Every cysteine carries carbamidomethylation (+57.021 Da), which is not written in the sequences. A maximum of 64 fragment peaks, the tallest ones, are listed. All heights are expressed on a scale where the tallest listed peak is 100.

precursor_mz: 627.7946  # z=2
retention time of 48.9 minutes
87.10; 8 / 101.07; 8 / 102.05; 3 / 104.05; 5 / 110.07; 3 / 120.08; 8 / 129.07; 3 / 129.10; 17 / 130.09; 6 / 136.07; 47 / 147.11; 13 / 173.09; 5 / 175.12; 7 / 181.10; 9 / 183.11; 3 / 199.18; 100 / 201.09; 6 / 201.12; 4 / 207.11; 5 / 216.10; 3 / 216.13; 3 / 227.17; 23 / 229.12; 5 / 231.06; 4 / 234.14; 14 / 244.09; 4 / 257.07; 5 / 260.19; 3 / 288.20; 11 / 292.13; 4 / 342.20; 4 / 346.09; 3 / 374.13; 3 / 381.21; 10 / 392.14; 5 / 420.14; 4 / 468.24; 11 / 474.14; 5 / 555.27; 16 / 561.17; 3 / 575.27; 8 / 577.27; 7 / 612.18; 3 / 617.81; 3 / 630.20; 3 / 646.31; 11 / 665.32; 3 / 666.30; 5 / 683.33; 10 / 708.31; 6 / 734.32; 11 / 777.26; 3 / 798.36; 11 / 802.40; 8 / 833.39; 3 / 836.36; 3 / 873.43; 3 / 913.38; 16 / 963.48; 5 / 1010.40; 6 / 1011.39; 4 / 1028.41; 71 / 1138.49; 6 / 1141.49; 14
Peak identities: 101.07 (imm(Q)), 120.08 (imm(F)), 129.10 (y1-H2O), 130.09 (y1-NH3), 147.11 (y1), 199.18 (a2), 201.12 (internal LD-CO), 216.10 (internal QS), 216.13 (y2-H2O), 227.17 (b2), 229.12 (internal LD), 231.06 (internal DD), 234.14 (y2), 244.09 (internal DQ), 342.20 (b3), 346.09 (internal DDD), 381.21 (y3), 468.24 (y4), 474.14 (internal DDDQ), 555.27 (y5), 665.32 (y6-H2O), 666.30 (y6-NH3), 683.33 (y6), 798.36 (y7), 913.38 (y8), 1010.40 (y9-H2O), 1011.39 (y9-NH3), 1028.41 (y9), 1141.49 (y10)
Best match: LLDDDQSSFSK
Confidence in the match: confident, 99%
Source protein: Septin (SEPTIN10, A0A671WNI0)
Order taken from the database: none

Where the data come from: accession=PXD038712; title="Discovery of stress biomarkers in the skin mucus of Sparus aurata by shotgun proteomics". This one is from Sparus aurata. Recorded for this sample: material: skin mucus; treatment: repeated net-handling. Digest: trypsin. Mass spectrometer used: Q Exactive.